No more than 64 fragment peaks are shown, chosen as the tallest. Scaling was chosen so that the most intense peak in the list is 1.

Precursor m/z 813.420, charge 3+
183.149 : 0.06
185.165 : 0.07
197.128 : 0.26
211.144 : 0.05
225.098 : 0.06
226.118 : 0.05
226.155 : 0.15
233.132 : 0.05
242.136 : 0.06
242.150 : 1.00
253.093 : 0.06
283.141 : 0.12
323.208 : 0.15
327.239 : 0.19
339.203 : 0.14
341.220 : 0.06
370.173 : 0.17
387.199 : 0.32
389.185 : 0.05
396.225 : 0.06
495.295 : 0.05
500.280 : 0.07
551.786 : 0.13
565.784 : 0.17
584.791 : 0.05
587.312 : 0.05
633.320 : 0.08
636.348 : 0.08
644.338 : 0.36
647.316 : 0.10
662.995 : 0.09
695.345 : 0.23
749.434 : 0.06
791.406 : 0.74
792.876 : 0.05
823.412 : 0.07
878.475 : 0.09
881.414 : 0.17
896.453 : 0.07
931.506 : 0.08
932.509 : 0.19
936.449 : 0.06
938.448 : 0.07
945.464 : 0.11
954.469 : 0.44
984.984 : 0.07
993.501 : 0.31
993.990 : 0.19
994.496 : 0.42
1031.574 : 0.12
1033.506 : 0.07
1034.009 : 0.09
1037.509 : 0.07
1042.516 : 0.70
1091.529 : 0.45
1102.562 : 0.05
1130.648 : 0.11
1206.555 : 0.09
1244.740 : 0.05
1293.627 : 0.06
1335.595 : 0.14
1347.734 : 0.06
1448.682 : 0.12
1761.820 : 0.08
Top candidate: LGALPPKGQQLEDHYFGSIPDR
Estimated confidence: very high, 99%
Modifications: none
Formula: C110H168N30O33
Calculated monoisotopic mass: 2437.2390 Da
Matched intensity: 66%
Backbone bonds with an ion: 15 of 21
Protein match: Glutamine synthetase (glnA, Q8KCK4)
Position in protein: 227-248
Organism: Chlorobaculum tepidum
Observed mass: 2437.238 Da
Cleavage: one end was not made by the enzyme
Residues whose order the peaks leave open: L1-A3, G8-Q10, P20-R22
Peak identities: 183.15 [int. LP-CO], 211.14 [int. LP], 225.10 [int. DH-CO], 226.16 [int. PK], 242.15 [b3], 253.09 [int. DH], 323.21 [int. PPK], 339.20 [int. GALP], 370.17 [y3-NH3], 387.20 [y3], 500.28 [y4], 587.31 [y5], 636.35 [int. PPKGQQ], 644.34 [y6], 791.41 [y7], 881.41 [y15++], 945.46 [y16++], 954.47 [y8], 984.98 [y17-H2O++], 993.99 [y17++], 994.50 [y17++ M+1], 1033.51 [y18-H2O++], 1034.01 [y18-NH3++], 1042.52 [y18++], 1091.53 [y9], 1206.56 [y10], 1335.60 [y11], 1347.73 [b13], 1448.68 [y12], 1761.82 [y15]

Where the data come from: Taxonomy: Chlorobaculum tepidum TLS. The sample: material: whole cell lysate; time: 20 hours post incubation. Proteolysis was carried out with trypsin. Fragment ions were generated by HCD.